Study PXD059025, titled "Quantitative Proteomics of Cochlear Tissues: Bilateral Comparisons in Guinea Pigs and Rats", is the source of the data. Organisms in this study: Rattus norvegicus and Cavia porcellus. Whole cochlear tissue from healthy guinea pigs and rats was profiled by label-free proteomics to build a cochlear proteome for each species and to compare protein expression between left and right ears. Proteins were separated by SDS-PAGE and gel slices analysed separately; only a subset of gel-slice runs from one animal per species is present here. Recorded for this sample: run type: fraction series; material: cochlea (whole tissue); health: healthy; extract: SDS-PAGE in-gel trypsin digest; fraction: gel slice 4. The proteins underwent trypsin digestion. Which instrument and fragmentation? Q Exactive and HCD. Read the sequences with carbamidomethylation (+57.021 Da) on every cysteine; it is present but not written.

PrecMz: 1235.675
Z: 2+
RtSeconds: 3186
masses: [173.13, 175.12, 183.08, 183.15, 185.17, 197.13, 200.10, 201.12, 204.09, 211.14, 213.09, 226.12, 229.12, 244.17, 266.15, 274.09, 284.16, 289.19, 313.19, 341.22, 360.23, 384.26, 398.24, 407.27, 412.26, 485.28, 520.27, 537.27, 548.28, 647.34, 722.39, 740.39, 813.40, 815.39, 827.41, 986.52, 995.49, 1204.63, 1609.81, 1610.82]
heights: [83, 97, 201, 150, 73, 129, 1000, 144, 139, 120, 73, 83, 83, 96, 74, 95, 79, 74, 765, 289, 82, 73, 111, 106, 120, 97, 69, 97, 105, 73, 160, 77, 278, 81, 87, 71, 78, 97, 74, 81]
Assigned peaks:
173.13  a2
201.12  b2
289.19  y3
360.23  y4
Interpretation: SLEGDLEDLKGQIAQLEASLAAAK
ID confidence: possible
Next best: EALMQQKQLLTM[Oxidation]AIPRANGQGR - unlikely
Measured neutral mass: 2469.335 Da